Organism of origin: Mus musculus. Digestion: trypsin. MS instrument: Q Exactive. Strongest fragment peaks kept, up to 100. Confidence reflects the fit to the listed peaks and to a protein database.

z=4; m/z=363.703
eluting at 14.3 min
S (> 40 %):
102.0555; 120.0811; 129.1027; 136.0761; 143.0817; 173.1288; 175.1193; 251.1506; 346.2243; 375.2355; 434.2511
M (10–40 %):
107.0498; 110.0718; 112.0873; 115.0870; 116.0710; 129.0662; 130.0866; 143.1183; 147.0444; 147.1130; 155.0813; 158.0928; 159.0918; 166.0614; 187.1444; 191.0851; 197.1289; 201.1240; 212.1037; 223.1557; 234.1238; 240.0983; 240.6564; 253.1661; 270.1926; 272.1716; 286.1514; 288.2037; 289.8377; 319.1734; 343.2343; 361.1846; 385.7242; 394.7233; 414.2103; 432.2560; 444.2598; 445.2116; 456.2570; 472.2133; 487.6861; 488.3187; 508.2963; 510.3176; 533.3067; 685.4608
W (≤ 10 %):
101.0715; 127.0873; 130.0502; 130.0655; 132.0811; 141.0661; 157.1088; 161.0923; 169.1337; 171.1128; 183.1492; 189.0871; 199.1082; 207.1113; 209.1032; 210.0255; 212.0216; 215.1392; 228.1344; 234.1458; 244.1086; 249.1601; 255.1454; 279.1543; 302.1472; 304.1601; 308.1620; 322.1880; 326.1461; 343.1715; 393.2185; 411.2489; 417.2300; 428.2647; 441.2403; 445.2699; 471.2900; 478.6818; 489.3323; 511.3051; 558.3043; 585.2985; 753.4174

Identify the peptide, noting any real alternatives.
LREGEPGWVRPR [0.99]

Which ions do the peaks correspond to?
- 102.0555: immonium E
- 112.0873: immonium R-NH3
- 127.0873: b2-NH3 2+
- 157.1088: y1-H2O
- 158.0928: y1-NH3
- 159.0918: immonium W
- 175.1193: y1
- 253.1661: b2-NH3
- 255.1454: y2-NH3
- 270.1926: b2
- 272.1716: y2
- 289.8377: y7 3+
- 343.1715: internal REG
- 361.1846: b7-H2O 2+
- 385.7242: y6 2+
- 411.2489: y3-NH3
- 428.2647: a4
- 434.2511: y7 2+
- 456.2570: b4
- 472.2133: internal REGE
- 510.3176: y4-NH3
- 585.2985: b5
- 753.4174: y6-NH3

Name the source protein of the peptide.
Galactosylgalactosylxylosylprotein 3-beta-glucuronosyltransferase 3 (B3gat3, P58158), residues 145 to 156.

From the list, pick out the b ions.
b2, b4 and b5.